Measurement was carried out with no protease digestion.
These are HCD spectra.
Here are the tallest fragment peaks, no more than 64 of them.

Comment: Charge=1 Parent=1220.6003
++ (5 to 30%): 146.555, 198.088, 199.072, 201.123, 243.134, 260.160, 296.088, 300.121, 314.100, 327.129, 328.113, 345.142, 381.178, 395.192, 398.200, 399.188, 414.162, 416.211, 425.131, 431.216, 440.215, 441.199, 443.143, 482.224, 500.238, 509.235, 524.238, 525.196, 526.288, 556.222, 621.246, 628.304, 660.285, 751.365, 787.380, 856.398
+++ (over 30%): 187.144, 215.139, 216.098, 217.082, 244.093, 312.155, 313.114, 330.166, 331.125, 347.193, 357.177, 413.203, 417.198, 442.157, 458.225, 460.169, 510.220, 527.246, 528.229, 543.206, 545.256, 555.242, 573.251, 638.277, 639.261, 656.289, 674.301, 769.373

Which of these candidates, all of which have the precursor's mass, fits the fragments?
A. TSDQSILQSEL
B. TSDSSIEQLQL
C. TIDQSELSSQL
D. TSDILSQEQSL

C

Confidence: 99%
Annotated peaks: a2 = 187.144, b2 = 215.139, y2 = 260.160, int. DQS-H2O = 313.114, int. QSE-H2O = 327.129, b3 = 330.166, int. DQS = 331.125, int. QSE = 345.142, y3 = 347.193, int. IDQ = 357.177, y4-H2O = 416.211, int. SELS = 417.198, b4 = 458.225, int. DQSE = 460.169, b5-H2O = 527.246, b5-NH3 = 528.229, b5 = 545.256, b6-H2O = 656.289, b6 = 674.301, b7-H2O = 769.373, b7 = 787.380, b8-H2O = 856.398